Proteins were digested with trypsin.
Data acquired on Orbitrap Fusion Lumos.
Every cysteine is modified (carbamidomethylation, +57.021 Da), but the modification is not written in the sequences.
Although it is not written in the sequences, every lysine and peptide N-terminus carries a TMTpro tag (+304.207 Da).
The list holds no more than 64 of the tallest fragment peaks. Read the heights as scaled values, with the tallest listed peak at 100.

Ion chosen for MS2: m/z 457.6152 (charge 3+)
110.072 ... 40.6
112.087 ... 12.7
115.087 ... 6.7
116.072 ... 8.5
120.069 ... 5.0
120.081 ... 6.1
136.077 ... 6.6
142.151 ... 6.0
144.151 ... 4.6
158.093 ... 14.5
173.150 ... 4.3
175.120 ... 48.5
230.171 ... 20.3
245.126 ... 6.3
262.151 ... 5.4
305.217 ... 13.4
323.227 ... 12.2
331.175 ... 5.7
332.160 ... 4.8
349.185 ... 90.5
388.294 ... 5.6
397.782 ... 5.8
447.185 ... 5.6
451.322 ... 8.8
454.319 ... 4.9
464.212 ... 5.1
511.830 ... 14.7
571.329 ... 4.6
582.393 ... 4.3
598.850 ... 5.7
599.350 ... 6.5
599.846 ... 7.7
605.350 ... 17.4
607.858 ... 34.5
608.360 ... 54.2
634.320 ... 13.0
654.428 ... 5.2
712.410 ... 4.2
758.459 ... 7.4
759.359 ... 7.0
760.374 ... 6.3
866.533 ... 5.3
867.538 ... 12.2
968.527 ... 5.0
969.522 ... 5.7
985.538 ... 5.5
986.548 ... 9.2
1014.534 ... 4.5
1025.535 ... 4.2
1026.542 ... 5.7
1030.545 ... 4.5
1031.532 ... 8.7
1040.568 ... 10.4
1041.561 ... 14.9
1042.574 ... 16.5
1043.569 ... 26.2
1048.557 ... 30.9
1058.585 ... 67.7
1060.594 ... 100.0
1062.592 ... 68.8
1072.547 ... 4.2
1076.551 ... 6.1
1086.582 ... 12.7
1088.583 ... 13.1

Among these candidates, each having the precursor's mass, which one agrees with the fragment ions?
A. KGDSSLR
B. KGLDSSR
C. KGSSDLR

B, sequence KGLDSSR. Ion matches (b and y): 3 for A, 7 for B and 3 for C.

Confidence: confident
Fragment annotation: 175.12 (y1); 262.15 (y2); 349.19 (y3); 464.21 (y4); 634.32 (y6); 454.32 (b3^2+); 511.83 (b4^2+); 158.09 (y1-NH3); 245.13 (y2-NH3); 331.18 (y3-H2O); 332.16 (y3-NH3); 447.19 (y4-NH3); 112.09 (imm R-NH3); 305.22 (tag ion)